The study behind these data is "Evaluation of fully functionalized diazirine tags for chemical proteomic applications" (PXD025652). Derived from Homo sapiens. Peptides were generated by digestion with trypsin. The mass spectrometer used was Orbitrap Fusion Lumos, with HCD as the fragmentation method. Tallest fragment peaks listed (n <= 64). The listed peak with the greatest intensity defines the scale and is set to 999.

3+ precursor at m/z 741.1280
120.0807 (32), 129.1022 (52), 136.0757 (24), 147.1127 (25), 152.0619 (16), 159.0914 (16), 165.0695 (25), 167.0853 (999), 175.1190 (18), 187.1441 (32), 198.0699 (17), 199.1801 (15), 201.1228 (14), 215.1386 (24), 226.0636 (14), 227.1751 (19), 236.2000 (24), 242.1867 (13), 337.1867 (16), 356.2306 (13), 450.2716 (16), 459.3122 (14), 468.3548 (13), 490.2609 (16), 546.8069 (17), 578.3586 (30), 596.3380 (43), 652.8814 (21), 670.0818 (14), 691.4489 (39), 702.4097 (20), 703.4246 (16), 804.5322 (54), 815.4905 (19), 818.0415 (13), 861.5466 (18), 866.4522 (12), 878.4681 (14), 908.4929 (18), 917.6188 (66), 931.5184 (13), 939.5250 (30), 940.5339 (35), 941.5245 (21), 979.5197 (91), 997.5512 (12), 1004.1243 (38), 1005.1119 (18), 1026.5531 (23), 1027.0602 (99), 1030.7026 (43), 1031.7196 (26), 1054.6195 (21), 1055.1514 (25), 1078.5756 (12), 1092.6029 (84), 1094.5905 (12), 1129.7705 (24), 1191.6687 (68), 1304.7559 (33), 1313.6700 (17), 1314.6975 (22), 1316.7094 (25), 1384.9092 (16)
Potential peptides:
1. LTGDLSHLAAIVILLLKIW[+3.9949]K: 90%
PTMs: oxidation to kynurenine on W19
Elemental formula: C106H181N25O26
Error: +0.5 ppm
Backbone bonds with an ion: 13 of 19
Source protein: ER lumen protein-retaining receptor 2 (KDELR2, P33947)
Residues whose order the peaks leave open: L1-T2, G3-L5, H7-A10
Peak assignments:
y_1-H2O	129.10
y_1	147.11
imm. W	159.09
a_2	187.14
b_2	215.14
y_2	337.19
y_3	450.27
y_7++	459.31
internal LLLK	468.35
b_10++	490.26
b_11++	546.81
y_4	578.36
b_12++	596.34
b_13++	652.88
y_5	691.45
y_6	804.53
y_14++	818.04
y_15++	861.55
y_7	917.62
b_10	979.52
y_18++	1004.12
y_8	1030.70
b_11	1092.60
y_9	1129.77
b_12	1191.67
b_13	1304.76